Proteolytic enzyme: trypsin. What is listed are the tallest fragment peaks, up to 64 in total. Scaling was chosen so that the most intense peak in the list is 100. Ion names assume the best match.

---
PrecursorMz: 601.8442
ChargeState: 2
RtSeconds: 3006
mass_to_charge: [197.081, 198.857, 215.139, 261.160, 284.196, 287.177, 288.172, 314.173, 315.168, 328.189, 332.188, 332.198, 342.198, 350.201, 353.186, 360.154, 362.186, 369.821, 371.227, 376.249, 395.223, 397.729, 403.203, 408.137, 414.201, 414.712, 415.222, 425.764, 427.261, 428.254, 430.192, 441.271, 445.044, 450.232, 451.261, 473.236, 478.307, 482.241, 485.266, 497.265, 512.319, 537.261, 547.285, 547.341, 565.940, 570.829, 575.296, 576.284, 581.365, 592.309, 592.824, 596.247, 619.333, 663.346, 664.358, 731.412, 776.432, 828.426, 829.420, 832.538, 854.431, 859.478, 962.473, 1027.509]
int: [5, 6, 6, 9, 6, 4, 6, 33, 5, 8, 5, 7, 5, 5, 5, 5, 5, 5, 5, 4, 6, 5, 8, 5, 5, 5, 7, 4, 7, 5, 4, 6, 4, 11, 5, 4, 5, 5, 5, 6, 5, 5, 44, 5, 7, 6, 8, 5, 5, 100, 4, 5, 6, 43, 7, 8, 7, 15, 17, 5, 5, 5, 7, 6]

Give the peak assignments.
261.160: y3, 332.188: y4, 592.309: y6, 663.346: y7, 776.432: y8, 314.173: b3, 427.261: b4, 315.168: y4-NH3, 328.189: internal VDL, 441.271: internal VDLL

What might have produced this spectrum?
VVDLLAPYAKGG (confident, 99%)

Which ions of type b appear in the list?
b3 and b4.

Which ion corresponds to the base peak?
m/z 592.309 = y6; the last 6 residues (PYAKGG), charge 1+.